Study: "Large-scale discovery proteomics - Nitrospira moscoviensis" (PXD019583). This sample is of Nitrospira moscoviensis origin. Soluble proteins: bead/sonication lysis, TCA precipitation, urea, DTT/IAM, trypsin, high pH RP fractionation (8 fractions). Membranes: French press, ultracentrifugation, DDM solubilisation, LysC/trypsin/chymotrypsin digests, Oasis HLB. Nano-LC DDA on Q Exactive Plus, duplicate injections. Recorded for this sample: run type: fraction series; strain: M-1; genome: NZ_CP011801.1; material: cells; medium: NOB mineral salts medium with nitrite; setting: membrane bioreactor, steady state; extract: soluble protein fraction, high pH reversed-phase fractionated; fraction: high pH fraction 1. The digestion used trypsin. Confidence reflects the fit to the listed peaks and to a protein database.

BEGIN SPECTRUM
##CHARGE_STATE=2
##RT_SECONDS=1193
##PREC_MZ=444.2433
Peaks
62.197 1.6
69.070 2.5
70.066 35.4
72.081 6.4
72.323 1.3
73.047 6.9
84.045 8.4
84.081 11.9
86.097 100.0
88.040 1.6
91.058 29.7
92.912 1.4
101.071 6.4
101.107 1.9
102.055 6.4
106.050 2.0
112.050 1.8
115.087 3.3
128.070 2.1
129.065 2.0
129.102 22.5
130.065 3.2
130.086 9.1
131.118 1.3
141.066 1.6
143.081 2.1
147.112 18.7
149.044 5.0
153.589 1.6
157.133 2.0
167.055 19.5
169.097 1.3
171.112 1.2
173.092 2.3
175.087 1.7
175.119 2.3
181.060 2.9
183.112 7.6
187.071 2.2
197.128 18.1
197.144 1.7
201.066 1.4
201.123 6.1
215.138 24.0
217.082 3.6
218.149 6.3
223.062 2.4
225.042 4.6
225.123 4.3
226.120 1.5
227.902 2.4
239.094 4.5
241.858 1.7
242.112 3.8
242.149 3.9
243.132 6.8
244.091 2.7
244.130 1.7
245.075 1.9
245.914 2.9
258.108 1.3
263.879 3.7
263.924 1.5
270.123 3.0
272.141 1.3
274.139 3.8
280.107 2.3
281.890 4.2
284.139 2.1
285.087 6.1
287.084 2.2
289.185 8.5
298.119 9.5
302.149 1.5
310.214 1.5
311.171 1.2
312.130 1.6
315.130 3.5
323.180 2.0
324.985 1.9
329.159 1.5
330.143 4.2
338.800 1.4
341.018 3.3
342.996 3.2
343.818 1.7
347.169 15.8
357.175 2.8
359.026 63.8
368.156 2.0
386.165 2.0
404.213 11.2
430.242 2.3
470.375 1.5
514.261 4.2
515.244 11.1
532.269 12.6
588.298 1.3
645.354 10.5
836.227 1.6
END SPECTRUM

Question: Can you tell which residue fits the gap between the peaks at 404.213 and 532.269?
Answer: Spacing 128.056 -> glutamine (Q), residue mass 128.059.

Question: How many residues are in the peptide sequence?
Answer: The peptide is 8 residues long.

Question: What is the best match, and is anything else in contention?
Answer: ELIQDAAK (prob. 99%)

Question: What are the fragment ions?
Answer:
ion	m/z
y1	147.11
y2	218.15
y3	289.19
y4	404.21
y5	532.27
y6	645.35
y6++	323.18
b2	243.13
y1-H2O	129.10
y1-NH3	130.09
y2-NH3	201.12
y5-H2O	514.26
y5-NH3	515.24
b2-H2O	225.12
a1	102.06
a2	215.14
internal-DAA	258.11
internal-QDA	315.13
internal-IQD	357.18
internal-QDAA	386.17
imm(E-H2O)	84.05
imm(K-NH3)	84.08
imm(L/I)	86.10
imm(D)	88.04
imm(Q)	101.07
imm(K)	101.11